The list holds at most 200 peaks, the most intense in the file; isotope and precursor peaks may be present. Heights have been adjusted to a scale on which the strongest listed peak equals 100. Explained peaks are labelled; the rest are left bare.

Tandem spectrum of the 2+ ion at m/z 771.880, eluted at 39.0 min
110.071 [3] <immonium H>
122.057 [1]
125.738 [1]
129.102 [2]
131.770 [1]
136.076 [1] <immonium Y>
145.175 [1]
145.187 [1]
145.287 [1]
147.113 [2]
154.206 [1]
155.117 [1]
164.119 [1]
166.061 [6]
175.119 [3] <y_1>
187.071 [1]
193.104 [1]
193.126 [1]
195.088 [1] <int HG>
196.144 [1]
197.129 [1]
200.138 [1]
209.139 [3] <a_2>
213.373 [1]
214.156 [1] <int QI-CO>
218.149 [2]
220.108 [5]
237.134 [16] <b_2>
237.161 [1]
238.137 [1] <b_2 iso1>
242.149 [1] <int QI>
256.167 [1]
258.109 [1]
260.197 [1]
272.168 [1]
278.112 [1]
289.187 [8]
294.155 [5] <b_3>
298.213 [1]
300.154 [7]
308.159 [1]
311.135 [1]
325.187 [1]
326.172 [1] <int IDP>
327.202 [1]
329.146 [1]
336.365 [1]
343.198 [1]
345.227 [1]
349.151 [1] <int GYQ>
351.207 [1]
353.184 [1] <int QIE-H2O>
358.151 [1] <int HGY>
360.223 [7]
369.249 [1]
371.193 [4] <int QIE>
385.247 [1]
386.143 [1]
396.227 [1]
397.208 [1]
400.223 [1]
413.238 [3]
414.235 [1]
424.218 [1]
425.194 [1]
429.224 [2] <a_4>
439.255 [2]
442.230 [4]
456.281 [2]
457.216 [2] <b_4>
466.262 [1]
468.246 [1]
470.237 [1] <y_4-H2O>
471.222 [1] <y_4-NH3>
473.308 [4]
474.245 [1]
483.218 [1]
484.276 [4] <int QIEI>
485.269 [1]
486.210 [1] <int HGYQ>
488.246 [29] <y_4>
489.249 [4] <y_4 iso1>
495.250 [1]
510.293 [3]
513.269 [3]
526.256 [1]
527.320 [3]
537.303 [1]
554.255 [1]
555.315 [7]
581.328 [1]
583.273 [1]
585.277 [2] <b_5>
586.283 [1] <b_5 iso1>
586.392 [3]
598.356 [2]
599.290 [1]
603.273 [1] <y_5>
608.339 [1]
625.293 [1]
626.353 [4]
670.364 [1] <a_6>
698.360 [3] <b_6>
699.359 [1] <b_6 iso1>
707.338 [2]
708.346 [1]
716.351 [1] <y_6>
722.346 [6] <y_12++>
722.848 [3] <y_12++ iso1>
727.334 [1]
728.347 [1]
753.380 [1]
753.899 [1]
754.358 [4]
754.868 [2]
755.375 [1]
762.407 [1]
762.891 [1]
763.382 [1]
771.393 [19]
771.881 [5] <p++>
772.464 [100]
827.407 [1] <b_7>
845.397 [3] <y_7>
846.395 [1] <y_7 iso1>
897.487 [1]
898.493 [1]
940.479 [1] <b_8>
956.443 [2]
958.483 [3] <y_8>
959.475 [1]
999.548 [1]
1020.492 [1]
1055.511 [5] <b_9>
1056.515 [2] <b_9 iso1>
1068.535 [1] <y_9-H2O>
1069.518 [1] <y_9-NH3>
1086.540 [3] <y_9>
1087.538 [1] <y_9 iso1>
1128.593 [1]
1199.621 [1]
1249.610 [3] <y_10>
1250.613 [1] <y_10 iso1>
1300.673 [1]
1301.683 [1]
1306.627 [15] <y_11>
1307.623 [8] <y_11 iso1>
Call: VHGYQIEIDPSER
Conf.: 0.99
Chemical formula: C67H103N19O23
Calculated mass: 1541.7474 Da
Intensity explained: 38%
Neutral mass: 1541.745 Da

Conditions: Species of origin: Maribacter sp. MAR_2009_72. The sample: strain: MAR_2009_72 (DSM 29384); material: cells; medium: HaHa_100V with 0.3 g/L casamino acids; treatment: galactose; dose: 2 g/L; time: harvest at OD600 0.25. The digest was prepared with trypsin. Mass spectrometer: Q Exactive HF. Fragmentation method: HCD.